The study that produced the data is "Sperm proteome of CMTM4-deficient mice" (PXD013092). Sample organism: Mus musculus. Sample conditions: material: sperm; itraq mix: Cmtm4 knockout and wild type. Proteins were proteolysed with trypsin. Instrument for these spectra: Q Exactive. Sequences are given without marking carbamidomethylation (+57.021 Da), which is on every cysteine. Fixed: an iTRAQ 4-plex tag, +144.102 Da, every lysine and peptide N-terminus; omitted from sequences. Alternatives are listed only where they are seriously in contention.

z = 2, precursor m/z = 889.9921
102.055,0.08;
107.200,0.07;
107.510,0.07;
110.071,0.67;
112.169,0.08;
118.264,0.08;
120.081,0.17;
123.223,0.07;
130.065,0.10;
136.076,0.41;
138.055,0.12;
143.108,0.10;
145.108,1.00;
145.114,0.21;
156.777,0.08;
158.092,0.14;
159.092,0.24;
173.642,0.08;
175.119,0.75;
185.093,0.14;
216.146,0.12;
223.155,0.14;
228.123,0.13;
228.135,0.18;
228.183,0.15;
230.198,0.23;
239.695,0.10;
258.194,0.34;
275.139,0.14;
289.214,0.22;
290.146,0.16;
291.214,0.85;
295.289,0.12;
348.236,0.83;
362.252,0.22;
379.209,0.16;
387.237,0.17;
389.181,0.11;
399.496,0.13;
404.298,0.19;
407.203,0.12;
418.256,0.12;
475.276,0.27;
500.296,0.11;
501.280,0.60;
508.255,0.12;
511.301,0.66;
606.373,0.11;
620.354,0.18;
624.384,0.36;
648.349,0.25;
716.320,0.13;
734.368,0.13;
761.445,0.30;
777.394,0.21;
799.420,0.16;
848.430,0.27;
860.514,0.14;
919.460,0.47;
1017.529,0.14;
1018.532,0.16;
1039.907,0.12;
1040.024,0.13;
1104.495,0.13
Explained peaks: 145.108 is cleaved tag; 291.214 is y1; 348.236 is y2; 110.071 is imm H; 511.301 is y3; 501.280 is b3; 919.460 is b7; 136.076 is imm Y; 624.384 is y4; 258.194 is b1; 761.445 is y5; 848.430 is b6; 648.349 is b4; 230.198 is a1; 777.394 is b5; 620.354 is a4; 387.237 is b2; 120.081 is imm F; 1018.532 is b8; 379.209 is int. AAVH; 860.514 is y6; 606.373 is y4-H2O; 102.055 is imm E
Interpretation: LENFEAAVHLYGK [90%]
Formula: C77[13C]6H127N19[15N]2O22
Theoretical neutral mass: 1777.9607 Da
Intensity explained: 59%
Source protein: Small glutamine-rich tetratricopeptide repeat-containing protein alpha (Sgta, Q8BJU0)
Protein's organism: Mus musculus
Observed mass: 1777.970 Da